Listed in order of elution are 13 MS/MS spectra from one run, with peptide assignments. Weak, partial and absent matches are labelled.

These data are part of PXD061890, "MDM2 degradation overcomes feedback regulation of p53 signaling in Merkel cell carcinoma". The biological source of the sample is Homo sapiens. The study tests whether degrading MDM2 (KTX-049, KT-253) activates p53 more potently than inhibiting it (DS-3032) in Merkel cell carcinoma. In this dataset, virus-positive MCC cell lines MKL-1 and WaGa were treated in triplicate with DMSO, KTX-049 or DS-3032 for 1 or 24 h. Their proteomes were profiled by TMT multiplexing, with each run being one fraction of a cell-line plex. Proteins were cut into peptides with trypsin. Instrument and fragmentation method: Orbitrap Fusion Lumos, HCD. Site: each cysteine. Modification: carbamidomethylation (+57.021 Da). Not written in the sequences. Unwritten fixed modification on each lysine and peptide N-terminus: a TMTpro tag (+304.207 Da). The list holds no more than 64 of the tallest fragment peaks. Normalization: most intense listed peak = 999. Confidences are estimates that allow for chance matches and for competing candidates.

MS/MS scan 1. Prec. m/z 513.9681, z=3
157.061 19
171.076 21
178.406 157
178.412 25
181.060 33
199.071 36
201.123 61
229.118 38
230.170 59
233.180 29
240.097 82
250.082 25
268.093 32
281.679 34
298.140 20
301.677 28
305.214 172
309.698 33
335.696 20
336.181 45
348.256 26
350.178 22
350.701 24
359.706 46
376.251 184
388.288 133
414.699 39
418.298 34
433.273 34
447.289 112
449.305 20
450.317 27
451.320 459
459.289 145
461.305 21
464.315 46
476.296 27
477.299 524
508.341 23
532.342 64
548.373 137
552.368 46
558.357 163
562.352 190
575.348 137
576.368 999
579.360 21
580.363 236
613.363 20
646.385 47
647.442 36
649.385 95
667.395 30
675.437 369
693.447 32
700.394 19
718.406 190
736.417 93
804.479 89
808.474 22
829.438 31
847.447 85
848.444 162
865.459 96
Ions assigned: no assignments
Sequences that fit: unknown

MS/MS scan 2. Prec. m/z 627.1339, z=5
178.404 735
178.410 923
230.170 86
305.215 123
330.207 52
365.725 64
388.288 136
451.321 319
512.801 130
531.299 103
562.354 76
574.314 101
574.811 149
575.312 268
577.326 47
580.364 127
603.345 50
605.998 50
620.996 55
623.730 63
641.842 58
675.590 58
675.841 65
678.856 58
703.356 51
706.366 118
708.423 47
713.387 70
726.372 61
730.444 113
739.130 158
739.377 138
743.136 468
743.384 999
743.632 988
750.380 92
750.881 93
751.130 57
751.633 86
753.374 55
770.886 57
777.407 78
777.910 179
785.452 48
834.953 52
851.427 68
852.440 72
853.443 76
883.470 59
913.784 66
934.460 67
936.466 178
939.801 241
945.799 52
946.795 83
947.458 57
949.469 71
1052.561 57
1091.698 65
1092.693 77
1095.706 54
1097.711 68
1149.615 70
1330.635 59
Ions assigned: 451.321: y1 +K, 580.364: y2 +E, 531.299: y8^3+, 574.314: y9^3+ +E, 703.356: y12^3+ +EEE, 512.801: b4^2+, 577.326: b5^2+ +E, 641.842: b6^2+ +E, 706.366: b7^2+ +E, 770.886: b8^2+ +E, 851.427: b14^3+, 562.354: y2-H2O, 623.730: prec-NH3^5+, 305.215: tag ion
Sequences that fit:
* DKGDEEEEGEEKLEEK with a sodium ion in place of a proton (+21.982 Da) (unlocalised)	40%
* something else	60%

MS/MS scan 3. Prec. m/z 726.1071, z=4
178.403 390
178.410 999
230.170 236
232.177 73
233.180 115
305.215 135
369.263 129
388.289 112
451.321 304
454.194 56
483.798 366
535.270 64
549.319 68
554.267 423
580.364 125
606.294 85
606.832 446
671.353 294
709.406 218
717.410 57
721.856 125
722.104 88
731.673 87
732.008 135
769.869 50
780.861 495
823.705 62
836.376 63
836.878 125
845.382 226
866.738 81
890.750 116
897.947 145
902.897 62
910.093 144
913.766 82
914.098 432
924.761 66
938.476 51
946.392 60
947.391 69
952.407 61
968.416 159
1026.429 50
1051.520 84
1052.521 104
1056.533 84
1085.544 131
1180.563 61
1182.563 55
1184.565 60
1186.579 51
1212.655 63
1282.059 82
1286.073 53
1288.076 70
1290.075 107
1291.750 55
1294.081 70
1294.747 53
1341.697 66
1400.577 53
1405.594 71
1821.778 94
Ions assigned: 451.321: y1 +K, 580.364: y2 +E, 709.406: y3 +E, 554.267: y7^2+, 780.861: y12^2+, 845.382: y13^2+ +E, 902.897: y14^2+ +D, 968.416: y15^2+ +M, 369.263: b1^2+ +K, 483.798: b3^2+ +ND, 549.319: b4^2+ +M, 1212.655: b5 +D, 606.832: b5^2+, 1341.697: b6 +E, 671.353: b6^2+, 897.947: b11^2+, 836.376: y13-H2O^2+, 721.856: prec-NH3^4+, 454.194: int PPSGD, 305.215: tag ion, 722.104: prec-NH3^4+ iso1, 836.878: y13-H2O^2+ iso1
Sequences that fit:
* KNDMDEPPSGDFGGDEEK with a sodium ion in place of a proton (+21.982 Da); the site is not settled	90%

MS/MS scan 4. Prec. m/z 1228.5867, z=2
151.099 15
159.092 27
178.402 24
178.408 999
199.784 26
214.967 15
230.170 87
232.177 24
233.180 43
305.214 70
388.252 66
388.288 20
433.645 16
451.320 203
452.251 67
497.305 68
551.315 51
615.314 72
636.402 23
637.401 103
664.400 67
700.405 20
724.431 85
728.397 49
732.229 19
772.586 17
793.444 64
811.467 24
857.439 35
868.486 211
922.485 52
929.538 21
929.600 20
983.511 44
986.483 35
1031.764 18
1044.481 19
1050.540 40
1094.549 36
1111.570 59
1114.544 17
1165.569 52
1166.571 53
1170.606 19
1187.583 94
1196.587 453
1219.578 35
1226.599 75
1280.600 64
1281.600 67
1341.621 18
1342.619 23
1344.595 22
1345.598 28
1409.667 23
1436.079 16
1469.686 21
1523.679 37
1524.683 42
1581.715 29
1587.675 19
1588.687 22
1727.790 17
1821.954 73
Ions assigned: 451.320: y1 +K, 637.401: y2 +W, 724.431: y3 +S, 811.467: y4 +S, 868.486: y5 +G, 983.511: y6 +D, 1111.570: y7 +Q, 1226.599: y8 +D, 1341.621: y9 +D, 1469.686: y10 +Q, 452.251: b1 +M(+15.99), 615.314: b2 +Y, 728.397: b3 +I, 857.439: b4 +E, 986.483: b5 +E, 1114.544: b6 +Q, 1344.595: b8 +DD, 1587.675: b10 +QD, 1094.549: y7-NH3, 551.315: b2-CH4SO, 664.400: b3-CH4SO, 793.444: b4-CH4SO, 922.485: b5-CH4SO, 1050.540: b6-CH4SO, 1165.569: b7-CH4SO, 1280.600: b8-CH4SO, 1523.679: b10-CH4SO, 700.405: a3, 1219.578: prec-NH3^2+, 159.092: immonium W, 305.214: tag ion, 1166.571: b7-CH4SO iso1, 1281.600: b8-CH4SO iso1, 1342.619: y9 iso1, 1345.598: b8 iso1, 1524.683: b10-CH4SO iso1, 1588.687: b10 iso1
Sequences that fit:
* M(+15.99)YIEEQDDQDGSSWK as its M+1 isotope	99%

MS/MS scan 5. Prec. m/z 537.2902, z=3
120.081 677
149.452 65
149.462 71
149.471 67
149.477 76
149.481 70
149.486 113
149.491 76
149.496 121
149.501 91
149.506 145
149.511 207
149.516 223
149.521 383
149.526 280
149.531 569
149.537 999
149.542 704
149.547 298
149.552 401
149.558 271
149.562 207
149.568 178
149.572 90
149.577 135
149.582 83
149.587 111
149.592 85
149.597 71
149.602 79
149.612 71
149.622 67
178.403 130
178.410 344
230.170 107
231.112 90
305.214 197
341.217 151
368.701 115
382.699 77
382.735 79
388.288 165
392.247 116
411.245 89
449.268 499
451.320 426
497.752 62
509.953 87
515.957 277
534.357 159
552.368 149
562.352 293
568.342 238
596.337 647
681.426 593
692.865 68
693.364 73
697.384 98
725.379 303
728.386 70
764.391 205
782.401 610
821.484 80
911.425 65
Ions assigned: 451.320: y1 +K, 534.357: y2 +T(-18.01), 681.426: y3 +F, 341.217: y3^2+, 392.247: b1 +S, 449.268: b2 +G, 596.337: b3 +F, 725.379: b4 +E, 782.401: b5 +G, 821.484: y5-CH4SO, 764.391: b5-H2O, 911.425: b6-H2O, 568.342: a3, 697.384: a4, 515.957: prec-CH4SO^3+, 120.081: immonium F, 305.214: tag ion
Sequences that fit:
* SGFEGM(+15.99)FT(-18.01)K	80%
* something else	20%

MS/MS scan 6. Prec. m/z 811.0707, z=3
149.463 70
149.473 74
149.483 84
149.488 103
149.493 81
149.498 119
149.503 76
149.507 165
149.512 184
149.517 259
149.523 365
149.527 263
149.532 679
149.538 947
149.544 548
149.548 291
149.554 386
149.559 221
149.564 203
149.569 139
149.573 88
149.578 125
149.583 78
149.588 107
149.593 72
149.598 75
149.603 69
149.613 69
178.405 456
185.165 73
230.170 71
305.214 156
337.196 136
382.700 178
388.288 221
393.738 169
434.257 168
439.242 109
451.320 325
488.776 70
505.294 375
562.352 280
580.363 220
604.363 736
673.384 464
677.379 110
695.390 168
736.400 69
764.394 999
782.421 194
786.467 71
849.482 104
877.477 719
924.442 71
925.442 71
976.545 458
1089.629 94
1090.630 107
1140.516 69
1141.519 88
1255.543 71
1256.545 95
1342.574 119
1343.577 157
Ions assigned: 451.320: y1 +K, 580.363: y2 +E, 695.390: y3 +D, 782.421: y4 +S, 1140.516: y7 +DT(-18.01)C, 1255.543: y8 +D, 1342.574: y9 +S, 434.257: b1 +E, 505.294: b2 +A, 604.363: b3 +V, 764.394: b4 +C, 877.477: b5 +I, 976.545: b6 +V, 1089.629: b7 +L, 562.352: y2-H2O, 677.379: y3-H2O, 924.442: y5-H2O, 736.400: a4, 849.482: a5, 305.214: tag ion, 925.442: y5-H2O iso1, 1090.630: b7 iso1, 1141.519: y7 iso1, 1256.545: y8 iso1, 1343.577: y9 iso1
Sequences that fit:
* EAVCIVLSDDT(-18.01)CSDEK	45%
* EAVCIVLSDD(-18.01)TCSDEK	25%
* EAVCIVLSD(-18.01)DTCSDEK	10%
* EAVCIVLS(-18.01)DDTCSDEK	5%
The fragments leave the site open.

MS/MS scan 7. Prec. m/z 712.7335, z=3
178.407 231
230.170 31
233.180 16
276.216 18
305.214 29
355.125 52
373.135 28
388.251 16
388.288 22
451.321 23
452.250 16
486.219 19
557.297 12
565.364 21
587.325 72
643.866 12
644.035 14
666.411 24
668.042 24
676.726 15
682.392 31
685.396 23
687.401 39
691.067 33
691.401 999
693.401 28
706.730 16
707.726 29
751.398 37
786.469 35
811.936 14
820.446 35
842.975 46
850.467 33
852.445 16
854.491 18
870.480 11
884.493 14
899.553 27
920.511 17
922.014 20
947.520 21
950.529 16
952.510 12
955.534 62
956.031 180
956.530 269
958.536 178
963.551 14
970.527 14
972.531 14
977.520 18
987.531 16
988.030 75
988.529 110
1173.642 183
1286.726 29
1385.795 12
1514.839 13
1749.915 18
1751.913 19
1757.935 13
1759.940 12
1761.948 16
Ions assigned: no assignments
Sequences that fit: unidentified

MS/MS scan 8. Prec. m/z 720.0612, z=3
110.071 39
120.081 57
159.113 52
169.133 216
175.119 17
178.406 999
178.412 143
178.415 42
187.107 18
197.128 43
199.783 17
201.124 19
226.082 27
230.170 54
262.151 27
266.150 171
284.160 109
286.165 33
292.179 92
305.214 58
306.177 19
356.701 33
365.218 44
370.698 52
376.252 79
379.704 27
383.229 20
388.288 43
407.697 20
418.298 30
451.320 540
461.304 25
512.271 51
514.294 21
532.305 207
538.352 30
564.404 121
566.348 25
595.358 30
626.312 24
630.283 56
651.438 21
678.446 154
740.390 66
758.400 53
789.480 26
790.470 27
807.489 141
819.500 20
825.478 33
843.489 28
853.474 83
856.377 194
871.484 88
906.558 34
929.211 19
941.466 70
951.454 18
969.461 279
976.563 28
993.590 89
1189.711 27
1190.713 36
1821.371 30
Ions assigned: 451.320: y1 +K, 564.404: y2 +I, 678.446: y3 +N, 807.489: y4 +E, 906.558: y5 +V, 993.590: y6 +S, 1189.711: y8 +PV, 595.358: y8^2+, 376.252: b1 +A, 630.283: b3 +SS(+79.97), 856.377: b5 +PE, 969.461: b6 +L, 789.480: y4-H2O, 790.470: y4-NH3, 976.563: y6-NH3, 532.305: b3-H3PO4, 758.400: b5-H3PO4, 871.484: b6-H3PO4, 951.454: b6-H2O, 941.466: a6, 159.113: int VS-CO, 169.133: int PV-CO, 187.107: int VS, 197.128: int PV, 266.150: int PVS-H2O, 284.160: int PVS, 383.229: int PVSV, 512.271: int PVSVE, 626.312: int PVSVEN, 305.214: tag ion, 1190.713: y8 iso1
Sequences that fit:
* ASS(+79.97)PELPVSVENIK	85%
* AS(+79.97)SPELPVSVENIK	15%
The fragments leave the site open.

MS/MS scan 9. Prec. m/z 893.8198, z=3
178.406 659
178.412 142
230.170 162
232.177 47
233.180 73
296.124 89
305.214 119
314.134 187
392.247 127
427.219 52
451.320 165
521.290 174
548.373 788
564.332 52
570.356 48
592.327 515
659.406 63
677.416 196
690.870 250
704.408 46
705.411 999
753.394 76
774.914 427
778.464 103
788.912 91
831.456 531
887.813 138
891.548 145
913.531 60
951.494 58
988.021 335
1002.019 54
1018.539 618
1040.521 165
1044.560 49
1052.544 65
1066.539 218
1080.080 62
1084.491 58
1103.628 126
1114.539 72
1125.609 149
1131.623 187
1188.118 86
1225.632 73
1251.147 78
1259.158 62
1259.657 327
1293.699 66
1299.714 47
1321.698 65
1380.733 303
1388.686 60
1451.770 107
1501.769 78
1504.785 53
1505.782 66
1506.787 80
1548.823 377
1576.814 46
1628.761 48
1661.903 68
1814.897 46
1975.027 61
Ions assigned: no assignments
Sequences that fit: not identified

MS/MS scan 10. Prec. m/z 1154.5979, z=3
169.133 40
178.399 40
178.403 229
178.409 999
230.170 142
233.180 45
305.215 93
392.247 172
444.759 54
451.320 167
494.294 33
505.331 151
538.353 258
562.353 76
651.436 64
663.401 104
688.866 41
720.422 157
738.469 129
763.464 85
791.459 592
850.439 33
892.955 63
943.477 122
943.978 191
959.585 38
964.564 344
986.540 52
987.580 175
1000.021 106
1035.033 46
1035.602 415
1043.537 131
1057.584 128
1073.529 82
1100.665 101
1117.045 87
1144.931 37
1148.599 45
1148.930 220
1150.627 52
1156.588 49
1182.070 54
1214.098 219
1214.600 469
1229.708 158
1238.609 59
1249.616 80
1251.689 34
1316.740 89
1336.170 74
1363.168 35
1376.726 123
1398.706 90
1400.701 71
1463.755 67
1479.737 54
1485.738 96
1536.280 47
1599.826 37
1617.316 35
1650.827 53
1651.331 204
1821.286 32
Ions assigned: 451.320: y1 +K, 538.353: y2 +S, 651.436: y3 +I, 738.469: y4 +S, 964.564: y6 +PE, 1035.602: y7 +A, 1150.627: y8 +D, 1376.726: y10 +PE, 688.866: y10^2+, 1463.755: y11 +S, 943.477: y15^2+, 1073.529: y17^2+ +PY, 1117.045: y18^2+ +S, 1336.170: y22^2+, 392.247: b1 +S, 505.331: b2 +L, 562.353: b3 +G, 663.401: b4 +T, 720.422: b5 +G, 791.459: b6 +A, 987.580: b8 +PV, 1100.665: b9 +I, 1229.708: b10 +E, 1316.740: b11 +S, 1363.168: y23-NH3^2+, 763.464: a6, 959.585: a8, 1148.599: prec-H2O^3+, 1148.930: prec-NH3^3+, 305.215: tag ion, 943.978: y15^2+ iso1
Sequences that fit:
* SLGTGAPVIESPYGETISPEDAPESISK plus a sodium ion in place of a proton (+21.982 Da), site not determined	90%

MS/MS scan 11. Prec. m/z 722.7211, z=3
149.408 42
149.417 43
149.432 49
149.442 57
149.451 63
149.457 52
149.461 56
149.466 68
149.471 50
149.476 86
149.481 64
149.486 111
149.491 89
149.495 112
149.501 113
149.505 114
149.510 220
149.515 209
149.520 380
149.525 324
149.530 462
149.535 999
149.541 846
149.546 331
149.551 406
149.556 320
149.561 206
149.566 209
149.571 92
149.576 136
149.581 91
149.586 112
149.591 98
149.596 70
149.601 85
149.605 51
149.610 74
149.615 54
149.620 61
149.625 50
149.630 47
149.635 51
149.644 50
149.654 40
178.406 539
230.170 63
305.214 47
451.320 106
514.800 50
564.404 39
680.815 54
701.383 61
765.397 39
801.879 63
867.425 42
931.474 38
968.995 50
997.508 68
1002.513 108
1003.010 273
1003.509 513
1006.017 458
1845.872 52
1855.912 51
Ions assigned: no assignments
Sequences that fit: no peptide assigned

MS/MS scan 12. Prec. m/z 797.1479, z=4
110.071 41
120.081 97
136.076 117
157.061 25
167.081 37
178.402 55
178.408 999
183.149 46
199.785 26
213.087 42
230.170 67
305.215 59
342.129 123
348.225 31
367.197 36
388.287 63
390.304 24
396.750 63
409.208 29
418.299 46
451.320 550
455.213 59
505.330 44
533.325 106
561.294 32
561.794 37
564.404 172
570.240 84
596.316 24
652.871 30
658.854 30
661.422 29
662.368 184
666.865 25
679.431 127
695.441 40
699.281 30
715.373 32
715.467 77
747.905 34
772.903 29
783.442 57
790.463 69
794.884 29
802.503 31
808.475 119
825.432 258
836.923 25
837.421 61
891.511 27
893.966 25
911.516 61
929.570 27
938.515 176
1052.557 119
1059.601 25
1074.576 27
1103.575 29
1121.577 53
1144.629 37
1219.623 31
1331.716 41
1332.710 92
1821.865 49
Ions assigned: 451.320: y1 +K, 564.404: y2 +I, 679.431: y3 +D, 808.475: y4 +E, 418.299: b1 +L, 533.325: b2 +D, 662.368: b3 +E, 825.432: b4 +Y, 938.515: b5 +L, 1052.557: b6 +N, 1121.577: b7 +S(-18.01), 1331.716: b9 +PL, 661.422: y3-H2O, 790.463: y4-H2O, 891.511: y5-CH4SO, 1103.575: b7-H2O, 390.304: a1, 505.330: a2, 167.081: int S(-18.01)P, 213.087: int PD, 342.129: int PDE, 455.213: int LPDE, 570.240: int PDEID, 699.281: int PDEIDE, 136.076: immonium Y, 305.215: tag ion
Sequences that fit:
* LDEYLNS(-18.01)PLPDEIDENSM(+15.99)EDIK	85%
* something else	15%

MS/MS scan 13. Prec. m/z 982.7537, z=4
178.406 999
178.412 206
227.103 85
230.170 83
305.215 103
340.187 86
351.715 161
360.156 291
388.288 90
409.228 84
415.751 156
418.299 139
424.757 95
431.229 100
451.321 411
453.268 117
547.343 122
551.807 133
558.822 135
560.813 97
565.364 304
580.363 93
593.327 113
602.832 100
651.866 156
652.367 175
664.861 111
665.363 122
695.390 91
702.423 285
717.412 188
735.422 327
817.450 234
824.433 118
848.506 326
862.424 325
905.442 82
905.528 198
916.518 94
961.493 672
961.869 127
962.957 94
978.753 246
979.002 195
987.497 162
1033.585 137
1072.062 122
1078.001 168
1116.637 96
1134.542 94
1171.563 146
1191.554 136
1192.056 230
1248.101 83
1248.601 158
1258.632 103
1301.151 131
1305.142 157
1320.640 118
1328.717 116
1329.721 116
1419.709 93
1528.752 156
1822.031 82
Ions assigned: 451.321: y1 +K, 565.364: y2 +N, 702.423: y3 +H, 351.715: y3^2+, 817.450: y4 +D, 409.228: y4^2+, 916.518: y5 +V, 1116.637: y7 +SL, 558.822: y7^2+, 1328.717: y9 +PD, 664.861: y9^2+, 1191.554: y18^2+, 1248.101: y19^2+ +I, 418.299: b1 +I, 547.343: b2 +E, 735.422: b4 +TS, 848.506: b5 +I, 905.528: b6 +G, 1033.585: b7 +Q, 717.412: b4-H2O, 305.215: tag ion, 665.363: y9^2+ iso1, 1192.056: y18^2+ iso1, 1248.601: y19^2+ iso1, 1329.721: y9 iso1
Sequences that fit:
* IETSIGQSTVIIDLTEDSNEQPDSLVDHNK + a sodium ion in place of a proton (+21.982 Da) (site open)	90%